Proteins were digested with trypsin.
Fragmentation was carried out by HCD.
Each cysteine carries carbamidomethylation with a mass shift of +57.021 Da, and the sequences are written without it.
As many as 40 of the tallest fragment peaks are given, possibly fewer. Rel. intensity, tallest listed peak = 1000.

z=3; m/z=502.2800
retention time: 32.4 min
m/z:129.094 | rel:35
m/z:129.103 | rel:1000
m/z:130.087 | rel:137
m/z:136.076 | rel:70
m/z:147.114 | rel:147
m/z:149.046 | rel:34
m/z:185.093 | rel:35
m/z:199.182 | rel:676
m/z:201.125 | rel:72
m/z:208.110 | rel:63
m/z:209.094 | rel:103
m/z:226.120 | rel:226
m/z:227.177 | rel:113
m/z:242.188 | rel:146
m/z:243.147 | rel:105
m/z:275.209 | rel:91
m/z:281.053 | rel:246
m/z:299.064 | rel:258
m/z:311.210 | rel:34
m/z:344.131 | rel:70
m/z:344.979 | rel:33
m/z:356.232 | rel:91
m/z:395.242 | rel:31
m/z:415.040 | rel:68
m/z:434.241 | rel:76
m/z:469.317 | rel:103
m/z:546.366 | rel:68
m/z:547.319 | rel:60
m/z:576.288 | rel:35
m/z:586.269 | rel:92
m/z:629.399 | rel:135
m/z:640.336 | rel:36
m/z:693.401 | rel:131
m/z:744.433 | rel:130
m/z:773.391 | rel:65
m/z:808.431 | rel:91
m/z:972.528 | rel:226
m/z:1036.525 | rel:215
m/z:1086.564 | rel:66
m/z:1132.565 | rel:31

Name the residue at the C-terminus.
Lysine, K.

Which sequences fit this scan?
IIKNPMDM[+15.9949]GTIKK (confidence 0.99)

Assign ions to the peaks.
m/z 129.10: y(1)-H2O
m/z 130.09: y(1)-NH3
m/z 147.11: y(1)
m/z 199.18: a(2)
m/z 227.18: b(2)
m/z 275.21: y(2)
m/z 344.13: int PMD
m/z 356.23: int IKN
m/z 469.32: b(4)
m/z 546.37: y(5)
m/z 629.40: y(6)-CH4SO
m/z 693.40: y(6)
m/z 744.43: y(7)-CH4SO
m/z 808.43: y(7)
m/z 972.53: y(9)-CH4SO
m/z 1036.53: y(9)
m/z 1086.56: y(10)-CH4SO
m/z 1132.57: y(10)-H2O

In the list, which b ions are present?
b2 and b4.

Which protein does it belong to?
Bromodomain-containing protein 3 (BRD3, Q15059), residues 76 to 88.

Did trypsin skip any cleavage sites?
Missed after K3 and K12; count 2.